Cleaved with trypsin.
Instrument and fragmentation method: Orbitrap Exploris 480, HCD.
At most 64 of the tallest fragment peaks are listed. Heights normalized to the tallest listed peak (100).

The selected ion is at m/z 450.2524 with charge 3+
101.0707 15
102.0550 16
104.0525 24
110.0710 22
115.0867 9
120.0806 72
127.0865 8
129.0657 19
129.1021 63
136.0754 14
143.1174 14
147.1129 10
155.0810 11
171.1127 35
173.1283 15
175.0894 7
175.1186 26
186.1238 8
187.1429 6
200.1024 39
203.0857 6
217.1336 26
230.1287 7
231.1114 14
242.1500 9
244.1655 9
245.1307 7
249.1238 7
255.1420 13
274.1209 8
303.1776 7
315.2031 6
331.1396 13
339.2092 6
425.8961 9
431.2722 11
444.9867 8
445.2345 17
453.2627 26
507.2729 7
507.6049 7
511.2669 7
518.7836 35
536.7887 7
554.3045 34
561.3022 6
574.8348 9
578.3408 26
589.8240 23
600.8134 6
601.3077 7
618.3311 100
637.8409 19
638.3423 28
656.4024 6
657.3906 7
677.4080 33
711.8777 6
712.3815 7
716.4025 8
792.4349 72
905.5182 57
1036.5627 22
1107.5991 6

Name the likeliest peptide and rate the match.
IGAAMLDVFKQR
Conf.: high, 99%

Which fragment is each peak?
101.0707 is imm Q | 104.0525 is imm M | 120.0806 is imm F | 129.0657 is int(GA) | 143.1174 is a2 | 171.1127 is b2 | 175.0894 is int(AM-CO) | 175.1186 is y1 | 200.1024 is int(GAA) | 203.0857 is int(AM) | 242.1500 is b3 | 245.1307 is int(ML) | 274.1209 is int(AAM) | 303.1776 is y2 | 339.2092 is y5++ | 431.2722 is y3 | 453.2627 is y7++ | 518.7836 is y8++ | 554.3045 is y9++ | 578.3408 is y4 | 589.8240 is y10++ | 618.3311 is y11++ | 677.4080 is y5 | 792.4349 is y6 | 905.5182 is y7 | 1036.5627 is y8 | 1107.5991 is y9

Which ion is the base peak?
m/z 618.3311 is y11++: the last 11 residues (GAAMLDVFKQR), charge 2+.

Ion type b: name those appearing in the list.
b2 and b3.

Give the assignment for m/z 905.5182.
What appears at m/z 905.5182 is y7, namely the last 7 residues (LDVFKQR), charge 1+.